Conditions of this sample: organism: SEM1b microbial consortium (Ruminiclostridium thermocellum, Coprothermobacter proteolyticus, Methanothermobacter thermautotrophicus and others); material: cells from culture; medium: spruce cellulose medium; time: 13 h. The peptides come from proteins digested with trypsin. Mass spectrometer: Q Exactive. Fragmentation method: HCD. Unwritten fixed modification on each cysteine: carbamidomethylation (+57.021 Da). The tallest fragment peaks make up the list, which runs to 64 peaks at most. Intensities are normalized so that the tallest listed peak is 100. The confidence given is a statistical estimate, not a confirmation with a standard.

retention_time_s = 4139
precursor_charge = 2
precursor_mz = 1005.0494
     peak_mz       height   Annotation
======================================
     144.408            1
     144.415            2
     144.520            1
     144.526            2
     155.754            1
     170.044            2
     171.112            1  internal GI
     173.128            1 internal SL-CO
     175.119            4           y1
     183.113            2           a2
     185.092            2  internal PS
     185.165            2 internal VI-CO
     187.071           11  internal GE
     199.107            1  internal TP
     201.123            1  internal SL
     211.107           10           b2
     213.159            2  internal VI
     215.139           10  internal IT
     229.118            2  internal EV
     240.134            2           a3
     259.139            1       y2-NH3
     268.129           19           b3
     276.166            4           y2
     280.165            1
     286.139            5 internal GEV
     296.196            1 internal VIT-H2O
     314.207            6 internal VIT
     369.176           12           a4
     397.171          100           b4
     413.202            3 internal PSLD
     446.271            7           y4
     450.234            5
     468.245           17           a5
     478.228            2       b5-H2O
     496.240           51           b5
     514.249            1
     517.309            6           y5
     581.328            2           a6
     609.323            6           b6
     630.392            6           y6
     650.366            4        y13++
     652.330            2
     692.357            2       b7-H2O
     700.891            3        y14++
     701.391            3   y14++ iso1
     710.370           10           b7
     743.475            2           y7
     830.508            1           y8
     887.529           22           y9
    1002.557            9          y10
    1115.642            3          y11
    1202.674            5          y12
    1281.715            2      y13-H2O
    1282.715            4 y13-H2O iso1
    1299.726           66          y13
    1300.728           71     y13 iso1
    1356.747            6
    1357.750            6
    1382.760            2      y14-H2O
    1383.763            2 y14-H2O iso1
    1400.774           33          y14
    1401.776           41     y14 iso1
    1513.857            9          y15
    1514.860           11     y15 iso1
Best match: IN[-17.0265]GEVITPSLDGSILAGITR, 75%